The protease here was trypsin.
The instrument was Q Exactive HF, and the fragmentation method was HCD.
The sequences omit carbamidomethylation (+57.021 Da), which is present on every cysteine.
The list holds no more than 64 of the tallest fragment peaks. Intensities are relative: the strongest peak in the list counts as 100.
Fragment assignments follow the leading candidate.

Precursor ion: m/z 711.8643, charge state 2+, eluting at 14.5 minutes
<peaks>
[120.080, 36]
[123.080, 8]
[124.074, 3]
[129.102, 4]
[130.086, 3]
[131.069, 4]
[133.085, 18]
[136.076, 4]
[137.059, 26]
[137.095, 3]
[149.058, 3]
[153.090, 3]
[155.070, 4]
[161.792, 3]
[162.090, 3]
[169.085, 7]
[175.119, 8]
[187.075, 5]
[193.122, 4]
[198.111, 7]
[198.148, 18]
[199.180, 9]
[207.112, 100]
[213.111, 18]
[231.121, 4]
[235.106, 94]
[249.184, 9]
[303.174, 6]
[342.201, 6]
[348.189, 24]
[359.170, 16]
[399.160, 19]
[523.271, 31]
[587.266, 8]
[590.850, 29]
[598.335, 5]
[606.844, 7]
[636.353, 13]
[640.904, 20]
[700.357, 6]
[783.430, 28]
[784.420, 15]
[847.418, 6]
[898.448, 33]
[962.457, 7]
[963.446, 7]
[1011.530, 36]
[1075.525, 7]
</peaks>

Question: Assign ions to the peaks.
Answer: {"175.119": "y1", "303.174": "y2", "587.266": "y4", "700.357": "y5", "847.418": "y6", "962.457": "y7", "1075.525": "y8", "235.106": "b2", "348.189": "b3", "523.271": "y4-CH4SO", "636.353": "y5-CH4SO", "898.448": "y7-CH4SO", "1011.530": "y8-CH4SO", "207.112": "a2", "342.201": "internal ILD", "120.080": "imm. F"}

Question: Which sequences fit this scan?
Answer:
1) SFILDFLHM[Oxidation]QR, 99%

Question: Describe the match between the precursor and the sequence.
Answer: The m/z should be 711.8636 in theory, so the error is +1.0 ppm.

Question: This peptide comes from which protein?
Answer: Inactive poly [ADP-ribose] polymerase RCD1 (RCD1, Q8RY59), residues 130 to 140 (other genes whose proteins hold it: 5).

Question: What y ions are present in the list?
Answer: y1, y2, y4, y5, y6, y7 and y8.